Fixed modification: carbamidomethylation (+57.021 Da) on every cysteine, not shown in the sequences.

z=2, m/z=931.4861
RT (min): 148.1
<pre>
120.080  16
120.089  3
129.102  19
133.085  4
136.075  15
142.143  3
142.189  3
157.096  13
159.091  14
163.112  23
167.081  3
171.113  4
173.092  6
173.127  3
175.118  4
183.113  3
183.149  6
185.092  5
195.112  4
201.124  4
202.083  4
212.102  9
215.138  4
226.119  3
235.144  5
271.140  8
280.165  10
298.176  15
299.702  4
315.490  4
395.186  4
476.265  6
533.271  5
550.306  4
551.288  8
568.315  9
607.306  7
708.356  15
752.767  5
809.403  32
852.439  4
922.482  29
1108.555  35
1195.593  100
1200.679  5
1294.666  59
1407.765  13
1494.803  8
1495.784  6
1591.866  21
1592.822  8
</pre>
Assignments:
- a2, 129.102
- b2, 157.096
- immonium W, 159.091
- int(PS-H2O), 167.081
- int(GL), 171.113
- int(SL-CO), 173.127
- y1, 175.118
- int(SL-H2O), 183.113
- int(PS), 185.092
- int(SL), 201.124
- int(NP), 212.102
- int(LT), 215.138
- b3, 271.140
- int(PSL-H2O), 280.165
- int(PSL), 298.176
- y4, 476.265
- b6-H2O, 550.306
- b6-NH3, 551.288
- b6, 568.315
- y5, 607.306
- y6, 708.356
- y7, 809.403
- y8, 922.482
- y9, 1108.555
- y10, 1195.593
- y11, 1294.666
- y12, 1407.765
- y13, 1494.803
Peptide matches:
#1 GVNPSLVSWLTTMMGLR - confident, 99%
PTMs: none
Precursor error: -0.7 ppm
Share of listed intensity explained: 73%
Cleavages seen: 13 of 16
From protein: Large proline-rich protein BAG6 (BAG6, P46379)
Protein positions: 905-921
Species: Homo sapiens
Observed mass: 1860.958 Da
Order taken from the database: G1-V2, M14-L16

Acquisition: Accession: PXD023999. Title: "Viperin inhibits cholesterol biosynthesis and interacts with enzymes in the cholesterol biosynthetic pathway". The sample is from Homo sapiens. The study asks how the antiviral protein viperin affects cholesterol biosynthesis and which proteins it binds. FLAG-tagged viperin or empty vector was expressed in HEK293T cells, and anti-FLAG immunoprecipitates were analysed by label-free proteomics in triplicate to define the viperin interactome. Experimental condition: strain: HEK293T; material: cells; genotype: 3x-FLAG-viperin overexpression; treatment: anti-FLAG pull-down; extract: anti-FLAG immunoprecipitation. Proteolysis was carried out with trypsin. These are HCD spectra acquired on Orbitrap Fusion.